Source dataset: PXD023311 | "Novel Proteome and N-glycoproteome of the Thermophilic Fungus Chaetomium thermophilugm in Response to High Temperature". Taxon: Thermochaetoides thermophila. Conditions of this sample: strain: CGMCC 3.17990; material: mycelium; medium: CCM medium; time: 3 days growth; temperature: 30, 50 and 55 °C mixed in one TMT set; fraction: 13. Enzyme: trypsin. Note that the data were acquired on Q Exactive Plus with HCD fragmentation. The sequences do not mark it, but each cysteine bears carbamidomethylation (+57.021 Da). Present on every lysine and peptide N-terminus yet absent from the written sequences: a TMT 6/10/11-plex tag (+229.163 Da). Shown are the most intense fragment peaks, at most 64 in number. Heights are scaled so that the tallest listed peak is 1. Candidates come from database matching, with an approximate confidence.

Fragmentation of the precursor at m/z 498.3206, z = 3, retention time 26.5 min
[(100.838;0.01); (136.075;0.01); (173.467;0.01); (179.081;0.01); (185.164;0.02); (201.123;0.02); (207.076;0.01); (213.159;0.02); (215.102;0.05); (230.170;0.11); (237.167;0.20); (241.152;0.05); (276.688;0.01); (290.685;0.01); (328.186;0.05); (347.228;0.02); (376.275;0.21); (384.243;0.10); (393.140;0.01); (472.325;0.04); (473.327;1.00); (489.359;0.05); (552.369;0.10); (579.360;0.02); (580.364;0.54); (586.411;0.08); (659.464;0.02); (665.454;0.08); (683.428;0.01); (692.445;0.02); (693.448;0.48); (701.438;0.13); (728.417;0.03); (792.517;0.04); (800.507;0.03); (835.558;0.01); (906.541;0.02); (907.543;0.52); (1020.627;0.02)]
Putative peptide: PGPVLVDLPK
Est. probability: 0.99
Mods: only the fixed ones; Elemental formula: C65[13C]8H123N13[15N]2O17; Calculated mass: 1491.9430 Da; Error: -2.1 ppm; Explained intensity: 90%; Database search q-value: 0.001; Protein match: Acetolactate synthase (CTHT_0031330, G0S4K5); Location: 245-254; Protein's organism: Chaetomium thermophilum; Observed mass: 1491.940 Da; Order not fixed by the main ion series: P1-G2, P3-V4
Annotation: {"y1": 376.275, "y2": 473.327, "y2(2+)": 237.167, "y3": 586.411, "y4": 701.438, "y5": 800.507, "b2": 384.243, "b4": 580.364, "b5": 693.448, "b6": 792.517, "b7": 907.543, "b8": 1020.627, "y4-18": 683.428, "a4": 552.369, "a5": 665.454, "internal-VL-28": 185.164, "internal-VL": 213.159, "internal-VD": 215.102, "internal-LVD": 328.186, "whole tag": 230.170}